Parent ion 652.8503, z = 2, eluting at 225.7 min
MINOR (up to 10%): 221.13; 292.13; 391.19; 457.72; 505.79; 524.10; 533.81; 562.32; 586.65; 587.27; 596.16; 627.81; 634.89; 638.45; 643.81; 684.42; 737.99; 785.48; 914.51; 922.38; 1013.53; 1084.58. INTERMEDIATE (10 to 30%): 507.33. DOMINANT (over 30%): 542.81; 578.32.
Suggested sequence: (tmt)-IEEIAEVAAM (prob. 90%)
Modifications: a TMT 6/10/11-plex tag on the N-terminus
Molecular formula: C54[13C]4H98N11[15N]O19S
Mass error: -2.8 ppm
Protein: Beta-ureidopropionase (Upb1, Q03248)
Species: Rattus norvegicus
Measured neutral mass: 1303.686 Da
Cleavage: one end was not made by the enzyme
Stretches of unproven order: I1-A5, A9-M10
Marked peaks:
ion	m/z
precursor-H2O^2	643.81
b7	1013.53
b6	914.51
b8	1084.58
y3	292.13
b5	785.48
y2	221.13
y4	391.19

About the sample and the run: Species of origin: Rattus norvegicus. Conditions of this sample: strain: Han Wistar (RjHan:WI); time: 12 weeks on diet; diet: CDAA and CSAA animals mixed in one TMT plex. Proteins were digested with trypsin. Measured on Orbitrap Fusion Lumos (CID). The fragment scans are low resolution (about ±0.5 m/z).